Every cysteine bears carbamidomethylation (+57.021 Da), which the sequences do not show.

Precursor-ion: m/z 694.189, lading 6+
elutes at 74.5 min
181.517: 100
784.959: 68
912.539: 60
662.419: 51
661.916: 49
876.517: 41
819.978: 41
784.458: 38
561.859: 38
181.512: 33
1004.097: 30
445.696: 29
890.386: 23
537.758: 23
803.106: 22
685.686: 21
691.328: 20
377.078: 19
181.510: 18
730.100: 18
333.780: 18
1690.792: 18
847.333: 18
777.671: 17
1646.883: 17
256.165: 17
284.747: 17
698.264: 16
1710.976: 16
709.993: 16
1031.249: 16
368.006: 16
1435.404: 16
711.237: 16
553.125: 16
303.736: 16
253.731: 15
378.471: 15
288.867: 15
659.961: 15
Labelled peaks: {"int. LAA": 256.165, "y10++": 561.859, "y12++": 661.916, "y12++ isotope": 662.419, "y14++": 784.458, "y14++ isotope": 784.959, "y15++": 819.978, "y16++": 876.517, "b8": 890.386, "y19++": 1004.097}
Proposed peptide: TVQMMQNGLAAGGDNSDTQYAALALANMSLVAGLRQPLLR
Posterior probability: 60%
Runners-up: other (40%)
Measured neutral mass: 4159.090 Da

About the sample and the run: Sample origin: Chlamydomonas reinhardtii. The study determines the structure of retrograde intraflagellar transport trains in Chlamydomonas cilia using cryo-electron tomography and in situ cross-linking mass spectrometry. Cilia from a temperature-sensitive dynein-2 mutant, shifted to the restrictive temperature to enrich retrograde trains, were cross-linked with DSSO during deciliation. Size-exclusion fractions of the digest were analysed by LC-MS in two independent preparations. Deciliated cilia cross-linked in situ with 1 mM DSSO, acetone precipitated, reduced, alkylated, digested with trypsin/LysC, C18 desalted, fractionated by Superdex 30 size exclusion chromatography; Orbitrap Eclipse LC-MS with FAIMS at several compensation voltages. Conditions of this sample: strain: CC-4422 (dhc1b-3, mt+); genotype: dhc1b-3 temperature-sensitive dynein-2 heavy chain mutant; material: cilia; treatment: 34 °C for 10 hours, in situ DSSO cross-linking; medium: Tris-acetate-phosphate (TAP); extract: DSSO cross-linked peptides, size exclusion chromatography fraction; fraction: SEC B2. The sample was digested using trypsin. Instrument: Orbitrap Eclipse.